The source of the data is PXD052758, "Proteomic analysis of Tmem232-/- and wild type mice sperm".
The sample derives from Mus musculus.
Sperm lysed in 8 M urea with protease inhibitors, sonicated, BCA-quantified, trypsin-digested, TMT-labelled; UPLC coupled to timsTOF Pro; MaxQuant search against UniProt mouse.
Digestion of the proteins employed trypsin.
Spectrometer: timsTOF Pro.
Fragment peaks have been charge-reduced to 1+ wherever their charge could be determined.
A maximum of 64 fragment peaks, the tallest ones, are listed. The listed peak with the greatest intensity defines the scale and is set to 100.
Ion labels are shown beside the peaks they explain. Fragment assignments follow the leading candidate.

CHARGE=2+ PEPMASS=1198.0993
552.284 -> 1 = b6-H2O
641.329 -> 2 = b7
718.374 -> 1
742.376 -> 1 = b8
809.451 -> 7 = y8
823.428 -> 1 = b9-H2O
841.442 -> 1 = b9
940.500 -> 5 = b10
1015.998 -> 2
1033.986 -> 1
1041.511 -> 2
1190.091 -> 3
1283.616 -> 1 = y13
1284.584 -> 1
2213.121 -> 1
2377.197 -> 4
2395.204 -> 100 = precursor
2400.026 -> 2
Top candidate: SPGLSQATVVTAAGDAC(cam)PPQGVSPK
Match confidence: probable, 90%
Elemental formula: C101H167N29O36S
Calculated monoisotopic mass: 2394.1849 Da
Precursor error: -0.4 ppm
Explained intensity: 87%
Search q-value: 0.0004
Protein match: TBC1 domain family member 10A (Tbc1d10a, P58802)
Protein positions: 445-469
Taxon: Mus musculus
Observed mass: 2394.184 Da
Order taken from the database: S1-A7, T11-A12, A13-C17, P18-K25